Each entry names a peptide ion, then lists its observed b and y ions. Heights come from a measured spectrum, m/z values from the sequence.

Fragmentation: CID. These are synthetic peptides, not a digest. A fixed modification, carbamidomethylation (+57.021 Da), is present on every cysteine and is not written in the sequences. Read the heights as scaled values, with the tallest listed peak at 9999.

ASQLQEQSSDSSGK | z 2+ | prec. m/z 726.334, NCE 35
#1 (204.1343,56) y_2
#2 (287.1350,1422) b_3
#3 (291.1663,954) y_3
#4 (378.1983,1703) y_4
#5 (398.1776,253) y_8^2
#6 (400.2191,3283) b_4
#7 (493.2253,2369) y_5
#8 (526.7281,196) y_10^2
#9 (528.2776,2118) b_5
#10 (580.2573,3720) y_6
#11 (583.2702,188) y_11^2
#12 (647.2995,3466) y_12^2
#13 (657.3203,2817) b_6
#14 (667.2893,7123) y_7
#15 (690.8155,1582) y_13^2
#16 (785.3788,2397) b_7
#17 (795.3479,5029) y_8
#18 (872.4108,1871) b_8
#19 (924.3905,9999) y_9
#20 (959.4429,711) b_9
#21 (1052.4491,7553) y_10
#22 (1074.4698,1643) b_10
#23 (1161.5018,906) b_11
#24 (1165.5331,4213) y_11
#25 (1248.5338,1283) b_12
#26 (1293.5917,105) y_12
#27 (1305.5553,551) b_13

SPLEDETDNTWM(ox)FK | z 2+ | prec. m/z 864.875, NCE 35
#1 (294.1812,1666) y_2
#2 (298.1761,1072) b_3
#3 (427.2187,2800) b_4
#4 (441.2166,3562) y_3
#5 (479.2104,78) y_7^2
#6 (529.7342,148) y_8^2
#7 (542.2457,2768) b_5
#8 (627.2960,5454) y_4
#9 (671.2883,2795) b_6
#10 (716.2903,220) y_11^2
#11 (728.3436,3381) y_5
#12 (772.3359,3039) b_7
#13 (772.8323,3039) y_12^2
#14 (821.3587,3132) y_13^2
#15 (842.3865,5937) y_6
#16 (887.3629,3176) b_8
#17 (957.4135,5800) y_7
#18 (1001.4058,1225) b_9
#19 (1058.4612,8817) y_8
#20 (1102.4535,1659) b_10
#21 (1187.5038,5073) y_9
#22 (1288.5328,1515) b_11
#23 (1302.5306,9999) y_10
#24 (1431.5732,4865) y_11
#25 (1435.5682,1540) b_12
#26 (1544.6573,1554) y_12
#27 (1582.6366,1114) b_13
#28 (1641.7101,8) y_13

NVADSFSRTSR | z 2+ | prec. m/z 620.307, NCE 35
#1 (175.1190,71) y_1
#2 (214.1186,325) b_2
#3 (262.1510,108) y_2
#4 (285.1557,145) b_3
#5 (303.6695,16) y_5^2
#6 (363.1987,355) y_3
#7 (377.2037,97) y_6^2
#8 (400.1827,131) b_4
#9 (420.7198,9999) y_7^2
#10 (439.2118,17) b_8^2
#11 (478.2332,451) y_8^2
#12 (487.2147,337) b_5
#13 (489.7356,82) b_9^2
#14 (513.7518,509) y_9^2
#15 (519.2997,105) y_4
#16 (533.2516,34) b_10^2
#17 (563.2860,284) y_10^2
#18 (606.3318,152) y_5
#19 (634.2831,23) b_6
#20 (721.3151,58) b_7
#21 (753.4002,108) y_6
#22 (840.4323,211) y_7
#23 (877.4163,262) b_8
#24 (955.4592,125) y_8
#25 (978.4639,141) b_9
#26 (1026.4963,156) y_9
#27 (1065.4960,598) b_10
#28 (1125.5647,5) y_10

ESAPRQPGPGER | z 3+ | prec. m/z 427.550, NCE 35
#1 (152.5844,1) y_2^2
#2 (175.1190,118) y_1
#3 (181.0951,16) y_3^2
#4 (217.0819,78) b_2
#5 (229.6215,3250) y_4^2
#6 (258.1323,16) y_5^2
#7 (271.1401,124) b_5^2
#8 (288.1190,138) b_3
#9 (304.1616,157) y_2
#10 (306.6586,6736) y_6^2
#11 (335.1694,84) b_6^2
#12 (361.1830,825) y_3
#13 (370.6879,221) y_7^2
#14 (383.6957,128) b_7^2
#15 (385.1718,1491) b_4
#16 (412.2065,272) b_8^2
#17 (448.7385,2634) y_8^2
#18 (458.2358,9999) y_4
#19 (489.2436,331) b_10^2
#20 (497.2649,4388) y_9^2
#21 (515.2573,822) y_5
#22 (532.7834,639) y_10^2
#23 (541.2729,111) b_5
#24 (576.2994,85) y_11^2
#25 (612.3100,2293) y_6
#26 (669.3315,73) b_6
#27 (740.3686,50) y_7
#28 (823.4057,14) b_8

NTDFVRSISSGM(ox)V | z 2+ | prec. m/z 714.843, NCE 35
#1 (216.0979,505) b_2
#2 (265.1216,548) y_2
#3 (322.1431,964) y_3
#4 (331.1248,329) b_3
#5 (367.1850,21) b_6^2
#6 (409.1751,1459) y_4
#7 (467.2431,38) b_8^2
#8 (476.2500,16) y_9^2
#9 (478.1932,1243) b_4
#10 (496.2072,4504) y_5
#11 (554.2751,58) b_10^2
#12 (577.2617,1294) b_5
#13 (582.7858,553) b_11^2
#14 (607.2977,591) y_11^2
#15 (609.2913,466) y_6
#16 (656.3035,5668) b_12^2
#17 (657.8215,303) y_12^2
#18 (696.3232,3698) y_7
#19 (733.3628,2051) b_6
#20 (820.3948,561) b_7
#21 (852.4244,3020) y_8
#22 (933.4789,9999) b_8
#23 (951.4928,1483) y_9
#24 (1020.5109,4128) b_9
#25 (1098.5612,935) y_10
#26 (1107.5430,2348) b_10
#27 (1164.5643,1014) b_11
#28 (1213.5881,1208) y_11
#29 (1311.5997,60) b_12

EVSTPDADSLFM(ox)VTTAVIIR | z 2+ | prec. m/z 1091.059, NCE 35
#1 (401.2871,2524) y_3
#2 (417.1980,122) b_4
#3 (500.3555,1843) y_4
#4 (514.2507,85) b_5
#5 (571.3926,1225) y_5
#6 (629.2777,97) b_6
#7 (640.3758,78) y_11^2
#8 (672.4403,1817) y_6
#9 (700.3148,191) b_7
#10 (741.4053,69) y_13^2
#11 (773.4880,3481) y_7
#12 (815.3417,773) b_8
#13 (834.4373,180) y_15^2
#14 (872.5564,1537) y_8
#15 (882.9637,9999) y_16^2
#16 (902.3738,232) b_9
#17 (933.4875,2942) y_17^2
#18 (977.0035,2314) y_18^2
#19 (1015.4578,507) b_10
#20 (1019.5918,1927) y_9
#21 (1026.5377,322) y_19^2
#22 (1162.5262,489) b_11
#23 (1166.6602,3344) y_10
#24 (1279.7443,804) y_11
#25 (1309.5616,289) b_12
#26 (1366.7762,1780) y_12
#27 (1408.6301,827) b_13
#28 (1481.8032,1217) y_13
#29 (1509.6777,355) b_14
#30 (1552.8403,965) y_14
#31 (1610.7255,248) b_15
#32 (1667.8673,151) y_15
#33 (1681.7626,406) b_16
#34 (1764.9200,1965) y_16
#35 (1780.8309,724) b_17
#36 (1865.9678,17) y_17
#37 (1893.9150,309) b_18
#38 (1952.9998,88) y_18

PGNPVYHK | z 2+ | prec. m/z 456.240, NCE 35
#1 (147.1128,373) y_1
#2 (155.0815,1114) b_2
#3 (269.1244,3825) b_3
#4 (284.1717,501) y_2
#5 (322.1818,264) y_5^2
#6 (366.1772,231) b_4
#7 (379.2032,1393) y_6^2
#8 (383.1876,414) b_7^2
#9 (407.7140,580) y_7^2
#10 (447.2350,9999) y_3
#11 (465.2456,304) b_5
#12 (546.3035,356) y_4
#13 (628.3090,623) b_6
#14 (643.3562,5888) y_5
#15 (757.3992,1529) y_6
#16 (765.3679,1831) b_7
#17 (814.4206,1490) y_7

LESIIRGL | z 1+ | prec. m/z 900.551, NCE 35
#1 (330.1660,350) b_3
#2 (345.2245,209) y_3
#3 (443.2500,444) b_4
#4 (458.3085,203) y_4
#5 (556.3341,197) b_5
#6 (571.3926,215) y_5
#7 (658.4246,9999) y_6
#8 (712.4352,3623) b_6
#9 (769.4567,898) b_7
#10 (787.4672,4443) y_7

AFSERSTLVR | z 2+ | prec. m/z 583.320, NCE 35
#1 (175.1190,1961) y_1
#2 (219.1128,666) b_2
#3 (274.1874,468) y_2
#4 (288.1792,388) y_5^2
#5 (296.1479,55) b_5^2
#6 (306.1448,478) b_3
#7 (366.2298,3786) y_6^2
#8 (387.2714,502) y_3
#9 (390.1878,29) b_7^2
#10 (430.7511,511) y_7^2
#11 (435.1874,18) b_4
#12 (474.2671,756) y_8^2
#13 (488.3191,1184) y_4
#14 (496.2640,268) b_9^2
#15 (575.3511,9999) y_5
#16 (591.2885,416) b_5
#17 (678.3206,315) b_6
#18 (731.4523,188) y_6
#19 (779.3682,536) b_7
#20 (860.4948,98) y_7
#21 (892.4523,2649) b_8
#22 (947.5269,252) y_8
#23 (991.5208,6191) b_9
#24 (1094.5953,42) y_9

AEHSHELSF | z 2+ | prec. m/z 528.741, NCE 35
#1 (166.0863,959) y_1
#2 (201.0870,328) b_2
#3 (213.0926,19) b_4^2
#4 (253.1183,2680) y_2
#5 (281.6221,159) b_5^2
#6 (338.1459,337) b_3
#7 (346.1433,649) b_6^2
#8 (360.1716,83) y_6^2
#9 (366.2024,250) y_3
#10 (402.6854,2722) b_7^2
#11 (425.1779,280) b_4
#12 (428.7010,3091) y_7^2
#13 (446.2014,9999) b_8^2
#14 (493.2223,453) y_8^2
#15 (495.2449,468) y_4
#16 (562.2368,506) b_5
#17 (632.3038,238) y_5
#18 (691.2794,1231) b_6
#19 (719.3359,520) y_6
#20 (804.3635,4274) b_7
#21 (856.3948,485) y_7
#22 (891.3955,1433) b_8

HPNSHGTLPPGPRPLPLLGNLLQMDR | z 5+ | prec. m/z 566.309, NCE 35
#1 (175.0846,262) b_3^2
#2 (175.1190,262) y_1
#3 (211.0968,174) y_3^2
#4 (218.6006,23) b_4^2
#5 (235.1190,251) b_2
#6 (244.4455,253) b_7^3
#7 (275.1261,260) y_4^2
#8 (282.1402,124) b_8^3
#9 (287.1300,45) b_5^2
#10 (290.1459,582) y_2
#11 (314.4911,117) b_9^3
#12 (315.6408,101) b_6^2
#13 (331.6682,901) y_5^2
#14 (346.8420,86) b_10^3
#15 (349.1619,132) b_3
#16 (366.1646,276) b_7^2
#17 (388.2102,314) y_6^2
#18 (398.2001,251) b_12^3
#19 (421.1864,2287) y_3
#20 (422.7067,679) b_8^2
#21 (436.1939,328) b_4
#22 (445.2317,695) y_7^2
#23 (450.2338,425) b_13^3
#24 (471.2330,2934) b_9^2
#25 (473.7424,547) y_8^2
#26 (482.5847,173) b_14^3
#27 (519.7594,633) b_10^2
#28 (520.2794,1692) b_15^3
#29 (530.2844,550) y_9^2
#30 (545.9836,328) y_14^3
#31 (548.2701,6952) b_11^2
#32 (549.2449,8905) y_4
#33 (552.6304,5507) b_16^3
#34 (573.2528,214) b_5
#35 (578.3345,239) y_15^3
#36 (586.8264,374) y_10^2
#37 (590.3250,6318) b_17^3
#38 (596.7965,366) b_12^2
#39 (597.3417,366) y_16^3
#40 (628.0197,3340) b_18^3
#41 (629.6926,541) y_17^3
#42 (635.3528,1969) y_11^2
#43 (647.0269,3615) b_19^3
#44 (662.0435,6420) y_18^3
#45 (662.3290,6420) y_5
#46 (674.8471,319) b_13^2
#47 (685.0412,9999) b_20^3
#48 (699.7382,250) y_19^3
#49 (722.7359,5634) b_21^3
#50 (731.3220,378) b_7
#51 (733.4208,242) y_20^3
#52 (740.4213,223) y_13^2
#53 (752.4279,315) y_21^3
#54 (760.4305,639) b_22^3
#55 (775.4131,349) y_6
#56 (779.9155,545) b_15^2
#57 (803.1168,624) b_23^3
#58 (818.4718,98) y_14^2
#59 (827.1249,184) y_23^3
#60 (828.4419,98) b_16^2
#61 (844.4060,252) b_8
#62 (846.7969,223) b_24^3
#63 (865.1392,73) y_24^3
#64 (884.9839,740) b_17^2
#65 (885.1392,740) b_25^3
#66 (889.4560,346) y_7
#67 (897.4902,40) y_25^3
#68 (941.4588,245) b_9
#69 (941.5259,245) b_18^2
#70 (946.4775,223) y_8
#71 (970.0367,665) b_19^2
#72 (992.5616,40) y_18^2
#73 (1049.1038,20) y_19^2
#74 (1059.5615,22) y_9
#75 (1196.6677,14) y_22^2

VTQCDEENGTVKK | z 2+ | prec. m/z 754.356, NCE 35
#1 (275.2078,766) y_2
#2 (329.1819,281) b_3
#3 (374.2762,732) y_3
#4 (388.2191,93) y_7^2
#5 (452.7404,207) y_8^2
#6 (475.3239,457) y_4
#7 (489.2126,484) b_4
#8 (510.2538,73) y_9^2
#9 (532.3453,4328) y_5
#10 (590.2692,1194) y_10^2
#11 (604.2396,1990) b_5
#12 (646.3882,9647) y_6
#13 (654.2985,4448) y_11^2
#14 (681.3037,202) b_12^2
#15 (704.8223,9999) y_12^2
#16 (733.2821,622) b_6
#17 (775.4308,1822) y_7
#18 (862.3247,1090) b_7
#19 (904.4734,3466) y_8
#20 (976.3677,321) b_8
#21 (1019.5004,3481) y_9
#22 (1033.3892,291) b_9
#23 (1134.4368,318) b_10
#24 (1179.5310,4348) y_10
#25 (1233.5052,571) b_11
#26 (1307.5896,770) y_11
#27 (1361.6002,249) b_12
#28 (1408.6373,45) y_12